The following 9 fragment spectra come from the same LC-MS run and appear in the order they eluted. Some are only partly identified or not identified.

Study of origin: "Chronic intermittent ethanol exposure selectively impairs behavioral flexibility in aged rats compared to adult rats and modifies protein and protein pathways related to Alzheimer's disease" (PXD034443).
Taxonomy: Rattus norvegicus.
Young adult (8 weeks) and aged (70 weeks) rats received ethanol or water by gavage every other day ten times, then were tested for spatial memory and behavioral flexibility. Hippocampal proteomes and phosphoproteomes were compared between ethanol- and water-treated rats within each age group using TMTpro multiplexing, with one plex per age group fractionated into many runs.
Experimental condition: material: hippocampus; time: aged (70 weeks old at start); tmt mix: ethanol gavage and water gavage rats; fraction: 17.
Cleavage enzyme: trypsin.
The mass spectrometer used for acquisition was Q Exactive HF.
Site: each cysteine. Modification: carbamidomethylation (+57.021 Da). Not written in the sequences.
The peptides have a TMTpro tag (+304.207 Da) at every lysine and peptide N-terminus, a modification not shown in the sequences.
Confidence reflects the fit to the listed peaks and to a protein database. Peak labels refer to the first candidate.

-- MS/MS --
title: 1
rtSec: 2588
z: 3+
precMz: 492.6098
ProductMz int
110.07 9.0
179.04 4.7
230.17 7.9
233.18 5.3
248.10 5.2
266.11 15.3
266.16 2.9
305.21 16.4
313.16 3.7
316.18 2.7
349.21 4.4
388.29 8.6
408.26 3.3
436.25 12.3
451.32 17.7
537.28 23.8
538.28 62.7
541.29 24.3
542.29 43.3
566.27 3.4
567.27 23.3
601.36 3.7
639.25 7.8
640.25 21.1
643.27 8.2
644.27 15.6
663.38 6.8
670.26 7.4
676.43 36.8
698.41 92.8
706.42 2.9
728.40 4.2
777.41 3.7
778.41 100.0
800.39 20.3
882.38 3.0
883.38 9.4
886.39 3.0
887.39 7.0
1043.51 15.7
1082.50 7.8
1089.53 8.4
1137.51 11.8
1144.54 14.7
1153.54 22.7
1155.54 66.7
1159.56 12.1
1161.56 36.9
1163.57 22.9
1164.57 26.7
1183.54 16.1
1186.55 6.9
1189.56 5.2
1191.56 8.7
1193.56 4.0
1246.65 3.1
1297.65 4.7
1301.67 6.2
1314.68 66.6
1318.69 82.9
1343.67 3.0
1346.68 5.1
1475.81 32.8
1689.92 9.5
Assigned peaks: 451.32 is y1 +K, 676.43 is y3 +PQ, 436.25 is b1 +M, 663.38 is b3 +QV, 800.39 is b4 +D[+21.9819], 408.26 is a1, 1475.81 is parent, 305.21 is intact tag
Putative IDs:
1) MQVDPQK, carrying a sodium ion in place of a proton (+21.982 Da) at an undetermined site	35%
Observed mass: 1474.808 Da

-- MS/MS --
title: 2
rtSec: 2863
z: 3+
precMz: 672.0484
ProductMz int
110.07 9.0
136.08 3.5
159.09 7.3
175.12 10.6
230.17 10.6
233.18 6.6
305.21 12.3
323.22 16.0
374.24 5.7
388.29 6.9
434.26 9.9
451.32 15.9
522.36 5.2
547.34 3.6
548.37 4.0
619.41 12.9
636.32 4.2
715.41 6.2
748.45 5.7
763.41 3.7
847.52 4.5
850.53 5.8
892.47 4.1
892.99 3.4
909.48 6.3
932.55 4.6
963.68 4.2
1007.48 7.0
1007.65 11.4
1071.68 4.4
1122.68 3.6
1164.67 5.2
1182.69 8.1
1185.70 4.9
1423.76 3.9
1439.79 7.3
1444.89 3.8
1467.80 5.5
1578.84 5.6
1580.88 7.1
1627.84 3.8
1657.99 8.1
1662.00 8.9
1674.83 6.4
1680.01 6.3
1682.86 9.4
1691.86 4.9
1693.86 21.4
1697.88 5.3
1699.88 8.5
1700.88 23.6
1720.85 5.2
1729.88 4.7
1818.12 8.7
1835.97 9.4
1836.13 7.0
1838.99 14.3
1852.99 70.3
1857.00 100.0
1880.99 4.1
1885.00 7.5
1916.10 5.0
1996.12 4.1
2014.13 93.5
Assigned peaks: 175.12 is y1 +R, 1007.65 is y6, 1122.68 is y7 +D, 1467.80 is y10 +SEE, 1580.88 is y11 +L, 434.26 is b1 +E, 547.34 is b2 +L, 763.41 is b4 +SE, 1007.48 is b6 +ED, 1439.79 is b7 +K, 2014.13 is parent, 305.21 is intact tag
Putative IDs:
1) ELSEEDKLTVSR	85%
Calculated mass: 2013.1239 Da
Precursor error: -0.3 ppm
Backbone bonds with an ion: 7 of 11
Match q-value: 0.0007
Observed mass: 2013.123 Da
Specificity: one end was not made by the enzyme

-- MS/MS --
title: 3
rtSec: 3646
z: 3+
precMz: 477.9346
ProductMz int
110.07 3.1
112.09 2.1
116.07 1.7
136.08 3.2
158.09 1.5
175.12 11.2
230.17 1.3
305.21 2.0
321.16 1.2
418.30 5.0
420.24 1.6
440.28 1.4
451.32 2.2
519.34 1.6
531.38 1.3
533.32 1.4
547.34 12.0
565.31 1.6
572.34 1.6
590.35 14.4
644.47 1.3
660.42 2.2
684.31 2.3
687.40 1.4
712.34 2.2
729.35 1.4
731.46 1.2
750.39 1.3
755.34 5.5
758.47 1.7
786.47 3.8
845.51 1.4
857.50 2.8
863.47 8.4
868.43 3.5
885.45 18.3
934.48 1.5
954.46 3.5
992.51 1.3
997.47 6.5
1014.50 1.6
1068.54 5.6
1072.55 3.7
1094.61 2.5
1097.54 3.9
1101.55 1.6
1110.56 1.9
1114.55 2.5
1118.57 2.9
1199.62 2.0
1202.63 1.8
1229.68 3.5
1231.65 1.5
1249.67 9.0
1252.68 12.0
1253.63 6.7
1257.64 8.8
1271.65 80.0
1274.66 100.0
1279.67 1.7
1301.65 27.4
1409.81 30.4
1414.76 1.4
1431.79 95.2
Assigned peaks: nothing assigned
Putative IDs: no peptide assigned
Observed mass: 1430.782 Da

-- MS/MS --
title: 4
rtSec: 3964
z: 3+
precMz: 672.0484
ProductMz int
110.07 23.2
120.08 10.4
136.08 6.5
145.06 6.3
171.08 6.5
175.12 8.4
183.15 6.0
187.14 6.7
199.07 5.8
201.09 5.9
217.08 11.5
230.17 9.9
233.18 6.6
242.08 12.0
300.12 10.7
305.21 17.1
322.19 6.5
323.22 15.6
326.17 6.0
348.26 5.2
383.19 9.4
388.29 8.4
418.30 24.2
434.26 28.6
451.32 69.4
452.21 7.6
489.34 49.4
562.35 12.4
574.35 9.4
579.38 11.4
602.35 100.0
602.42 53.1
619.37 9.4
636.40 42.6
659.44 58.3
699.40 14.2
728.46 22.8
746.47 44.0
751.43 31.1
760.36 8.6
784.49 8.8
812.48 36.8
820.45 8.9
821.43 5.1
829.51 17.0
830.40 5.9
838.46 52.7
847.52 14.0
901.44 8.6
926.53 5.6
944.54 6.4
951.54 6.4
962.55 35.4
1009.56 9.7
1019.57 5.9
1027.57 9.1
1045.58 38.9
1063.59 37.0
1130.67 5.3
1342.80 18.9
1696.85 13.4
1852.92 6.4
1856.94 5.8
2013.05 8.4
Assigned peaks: 451.32 is y1 +K, 579.38 is y2 +Q, 636.40 is y3 +G, 751.43 is y4 +N[+0.9840], 838.46 is y5 +S, 951.54 is y6 +L, 418.30 is b1 +L, 489.34 is b2 +A, 602.42 is b3 +L, 659.44 is b4 +G, 746.47 is b5 +S, 847.52 is b6 +T, 962.55 is b7 +D, 1063.59 is b8 +T, 562.35 is y2-NH3, 619.37 is y3-NH3, 820.45 is y5-H2O, 821.43 is y5-NH3, 728.46 is b5-H2O, 829.51 is b6-H2O, 944.54 is b7-H2O, 1045.58 is b8-H2O, 145.06 is internal-GS, 199.07 is internal-TD-H2O, 217.08 is internal-TD, 305.21 is intact tag
Putative IDs:
1) LALGSTDTLSN[+0.9840]GQK	99%
Calculated mass: 2013.1239 Da
Precursor error: -0.3 ppm
Backbone bonds with an ion: 13 of 13
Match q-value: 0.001
Observed mass: 2013.123 Da

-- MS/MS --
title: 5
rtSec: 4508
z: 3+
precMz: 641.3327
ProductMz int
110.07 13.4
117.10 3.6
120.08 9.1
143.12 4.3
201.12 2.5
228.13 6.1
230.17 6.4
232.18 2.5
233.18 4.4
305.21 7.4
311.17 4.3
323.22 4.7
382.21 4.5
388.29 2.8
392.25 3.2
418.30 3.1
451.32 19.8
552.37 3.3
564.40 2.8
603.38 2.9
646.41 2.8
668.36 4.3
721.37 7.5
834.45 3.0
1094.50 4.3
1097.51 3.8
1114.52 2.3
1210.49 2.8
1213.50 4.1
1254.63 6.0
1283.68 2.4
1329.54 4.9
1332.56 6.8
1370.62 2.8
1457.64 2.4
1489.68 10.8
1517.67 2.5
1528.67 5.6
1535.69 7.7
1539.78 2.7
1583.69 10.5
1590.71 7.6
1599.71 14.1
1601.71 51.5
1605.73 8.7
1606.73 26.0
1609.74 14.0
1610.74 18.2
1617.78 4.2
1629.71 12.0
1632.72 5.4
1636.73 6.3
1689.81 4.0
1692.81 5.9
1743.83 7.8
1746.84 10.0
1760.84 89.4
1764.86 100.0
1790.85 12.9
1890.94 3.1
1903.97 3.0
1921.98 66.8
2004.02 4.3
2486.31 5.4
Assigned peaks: nothing assigned
Putative IDs: no confident match
Observed mass: 1920.976 Da

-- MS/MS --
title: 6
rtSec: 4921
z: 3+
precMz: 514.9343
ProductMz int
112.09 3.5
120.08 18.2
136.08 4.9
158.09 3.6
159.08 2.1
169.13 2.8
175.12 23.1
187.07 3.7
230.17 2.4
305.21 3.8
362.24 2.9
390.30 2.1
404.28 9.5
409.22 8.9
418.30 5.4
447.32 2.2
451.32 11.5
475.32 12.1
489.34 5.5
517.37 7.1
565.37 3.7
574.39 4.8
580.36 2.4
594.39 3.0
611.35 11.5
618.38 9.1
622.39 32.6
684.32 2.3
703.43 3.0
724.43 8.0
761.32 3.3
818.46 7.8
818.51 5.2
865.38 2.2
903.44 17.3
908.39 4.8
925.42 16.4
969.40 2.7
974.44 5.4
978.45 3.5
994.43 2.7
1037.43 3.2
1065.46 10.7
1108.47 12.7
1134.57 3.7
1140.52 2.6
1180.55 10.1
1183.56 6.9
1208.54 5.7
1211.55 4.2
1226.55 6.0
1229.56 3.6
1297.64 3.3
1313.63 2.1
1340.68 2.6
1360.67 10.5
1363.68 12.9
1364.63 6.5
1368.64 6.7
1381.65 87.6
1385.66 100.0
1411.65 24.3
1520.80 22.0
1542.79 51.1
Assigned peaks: 175.12 is y1 +R, 409.22 is y3 +YA, 925.42 is y7, 418.30 is b1 +I, 489.34 is b2 +A, 618.38 is b3 +E, 1134.57 is b7, 1297.64 is b8 +Y, 158.09 is y1-NH3, 761.32 is y6-NH3, 908.39 is y7-NH3, 1037.43 is y8-NH3, 1108.47 is y9-NH3, 390.30 is a1, 1542.79 is parent, 112.09 is imm. R-NH3, 120.08 is imm. F, 136.08 is imm. Y, 305.21 is intact tag
Putative IDs:
1) IAEFAFEYAR with a sodium ion in place of a proton (+21.982 Da); the site is not settled	90%
Species: Rattus norvegicus
Observed mass: 1541.781 Da

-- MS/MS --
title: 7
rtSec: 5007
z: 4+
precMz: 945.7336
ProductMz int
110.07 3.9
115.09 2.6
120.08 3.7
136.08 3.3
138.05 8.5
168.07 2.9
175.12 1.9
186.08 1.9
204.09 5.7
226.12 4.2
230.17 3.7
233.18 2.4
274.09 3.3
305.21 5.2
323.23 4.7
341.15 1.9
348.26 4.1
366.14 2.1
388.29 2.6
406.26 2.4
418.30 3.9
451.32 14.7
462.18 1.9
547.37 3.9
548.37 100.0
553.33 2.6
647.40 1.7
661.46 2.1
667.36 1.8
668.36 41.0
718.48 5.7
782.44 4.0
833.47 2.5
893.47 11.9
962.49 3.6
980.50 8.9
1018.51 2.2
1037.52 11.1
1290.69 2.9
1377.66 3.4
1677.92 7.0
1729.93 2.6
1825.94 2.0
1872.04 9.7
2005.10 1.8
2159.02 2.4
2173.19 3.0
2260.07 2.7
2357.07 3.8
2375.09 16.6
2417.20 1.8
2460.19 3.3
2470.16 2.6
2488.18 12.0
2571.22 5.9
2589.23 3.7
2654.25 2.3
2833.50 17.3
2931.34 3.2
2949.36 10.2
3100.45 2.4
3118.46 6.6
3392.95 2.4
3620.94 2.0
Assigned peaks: 451.32 is y1 +K, 548.37 is y2 +P, 661.46 is y3 +I, 718.48 is y4 +G, 406.26 is b1 +T, 553.33 is b2 +F, 668.36 is b3 +D, 893.47 is b5 +PQ, 980.50 is b6 +S, 1037.52 is b7 +G, 1377.66 is b10 +PQN[+0.9840], 2159.02 is b17, 2260.07 is b18 +T, 2375.09 is b19 +D, 2488.18 is b20 +I, 2589.23 is b21 +T, 2949.36 is b25, 962.49 is b6-H2O, 2357.07 is b19-H2O, 2470.16 is b20-H2O, 2571.22 is b21-H2O, 2931.34 is b25-H2O, 2460.19 is a20, 226.12 is internal-PQ, 341.15 is internal-DPQ, 110.07 is imm. H, 120.08 is imm. F, 305.21 is intact tag
Putative IDs:
1) TFDPQSGPQN[+0.9840]SSDILEHTDITTGSDLGIPK	85%
2) TFDPQSGPQ[+0.9840]NSSDILEHTDITTGSDLGIPK	10%
Localization is not certain.
Calculated mass: 3778.9034 Da
Precursor error: +0.5 ppm
Backbone bonds with an ion: 17 of 29
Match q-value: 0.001
Species: Rattus norvegicus
Observed mass: 3778.905 Da

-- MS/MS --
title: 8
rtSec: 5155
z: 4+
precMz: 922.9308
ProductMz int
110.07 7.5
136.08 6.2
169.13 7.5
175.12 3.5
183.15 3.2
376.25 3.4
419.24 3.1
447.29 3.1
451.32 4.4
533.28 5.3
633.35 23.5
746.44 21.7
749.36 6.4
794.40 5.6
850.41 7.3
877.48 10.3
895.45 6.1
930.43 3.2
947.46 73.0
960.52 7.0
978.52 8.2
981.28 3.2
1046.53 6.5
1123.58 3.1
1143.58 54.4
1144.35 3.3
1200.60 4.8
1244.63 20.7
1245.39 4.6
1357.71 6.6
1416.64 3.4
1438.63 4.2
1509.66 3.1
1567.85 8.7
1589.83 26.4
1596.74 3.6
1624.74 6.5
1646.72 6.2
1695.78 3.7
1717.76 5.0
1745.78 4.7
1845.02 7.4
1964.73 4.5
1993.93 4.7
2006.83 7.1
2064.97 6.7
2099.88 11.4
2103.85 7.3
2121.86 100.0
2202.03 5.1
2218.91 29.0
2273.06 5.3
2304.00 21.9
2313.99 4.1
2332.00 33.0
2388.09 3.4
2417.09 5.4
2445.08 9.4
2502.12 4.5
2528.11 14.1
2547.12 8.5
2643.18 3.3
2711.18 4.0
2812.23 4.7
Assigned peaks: 175.12 is y1 +R, 419.24 is y3 +PF, 533.28 is y4 +N, 749.36 is y6 +SE, 850.41 is y7 +T, 947.46 is y8 +P, 1046.53 is y9 +V, 1143.58 is y10 +P, 1244.63 is y11 +T, 1357.71 is y12 +I, 1567.85 is y14 +PL, 1993.93 is y17 +CE[+21.9819]D, 2064.97 is y18 +A, 2202.03 is y19 +H, 2273.06 is y20 +A, 2388.09 is y21 +D, 2711.18 is y23 +YC, 2812.23 is y24 +T, 376.25 is b1 +A, 447.29 is b2 +A, 633.35 is b4 +AD, 746.44 is b5 +L, 877.48 is b6 +M, 978.52 is b7 +T, 1416.64 is b10 +YCD, 1624.74 is b12 +AH, 1695.78 is b13 +A, 2006.83 is b15 +CE[+21.9819], 2121.86 is b16 +D, 2218.91 is b17 +P, 2332.00 is b18 +L, 2445.08 is b19 +I, 2643.18 is b21 +TP, 930.43 is y8-NH3, 960.52 is b7-H2O, 1123.58 is b8-H2O, 2103.85 is b16-H2O, 2313.99 is b18-H2O, 2528.11 is b20-H2O, 1596.74 is a12, 2304.00 is a18, 2417.09 is a19, 110.07 is imm. H, 136.08 is imm. Y
Putative IDs:
1) AAADLMTYCDAHACEDPLITPVPTSENPFR and a sodium ion in place of a proton (+21.982 Da), position not fixed by the fragments	90%
Observed mass: 3687.694 Da

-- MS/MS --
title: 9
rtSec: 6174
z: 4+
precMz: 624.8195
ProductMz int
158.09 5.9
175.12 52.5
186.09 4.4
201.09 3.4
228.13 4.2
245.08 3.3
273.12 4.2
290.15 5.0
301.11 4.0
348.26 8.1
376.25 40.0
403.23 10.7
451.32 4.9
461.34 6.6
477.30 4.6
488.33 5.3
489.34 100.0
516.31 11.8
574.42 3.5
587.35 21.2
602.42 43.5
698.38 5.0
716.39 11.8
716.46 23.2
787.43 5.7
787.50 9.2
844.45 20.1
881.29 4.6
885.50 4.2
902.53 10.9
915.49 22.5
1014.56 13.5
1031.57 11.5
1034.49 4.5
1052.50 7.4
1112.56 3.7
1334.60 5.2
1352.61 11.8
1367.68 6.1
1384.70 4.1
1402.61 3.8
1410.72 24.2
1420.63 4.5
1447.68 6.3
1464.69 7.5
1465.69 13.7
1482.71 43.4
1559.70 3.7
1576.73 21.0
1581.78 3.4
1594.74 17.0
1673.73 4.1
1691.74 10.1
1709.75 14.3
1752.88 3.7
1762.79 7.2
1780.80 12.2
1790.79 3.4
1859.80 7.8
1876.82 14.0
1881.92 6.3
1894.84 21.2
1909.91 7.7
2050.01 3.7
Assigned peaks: 175.12 is y1 +R, 290.15 is y2 +D, 403.23 is y3 +L, 516.31 is y4 +L, 587.35 is y5 +A, 716.39 is y6 +E, 787.43 is y7 +A, 844.45 is y8 +G, 915.49 is y9 +A, 1014.56 is y10 +V, 1352.61 is y13 +AND[+37.9469], 1465.69 is y14 +L, 1594.74 is y15 +E, 1709.75 is y16 +D, 1780.80 is y17 +A, 1894.84 is y18 +N, 376.25 is b1 +A, 489.34 is b2 +L, 602.42 is b3 +I, 716.46 is b4 +N, 787.50 is b5 +A, 902.53 is b6 +D, 1031.57 is b7 +E, 1482.71 is b11, 1581.78 is b12 +V, 1909.91 is b16, 158.09 is y1-NH3, 273.12 is y2-NH3, 698.38 is y6-H2O, 1334.60 is y13-H2O, 1447.68 is y14-H2O, 1576.73 is y15-H2O, 1691.74 is y16-H2O, 1762.79 is y17-H2O, 1876.82 is y18-H2O, 1052.50 is y20-NH3++, 885.50 is b6-NH3, 1464.69 is b11-H2O, 348.26 is a1, 461.34 is a2, 574.42 is a3, 1881.92 is a16, 186.09 is internal-NA, 201.09 is internal-AE, 228.13 is internal-IN, 245.08 is internal-DE, 301.11 is internal-NAD
Putative IDs:
1) ALINADELANDVAGAEALLDR + a calcium ion in place of two protons (+37.947 Da) (site open)	90%
Observed mass: 2495.249 Da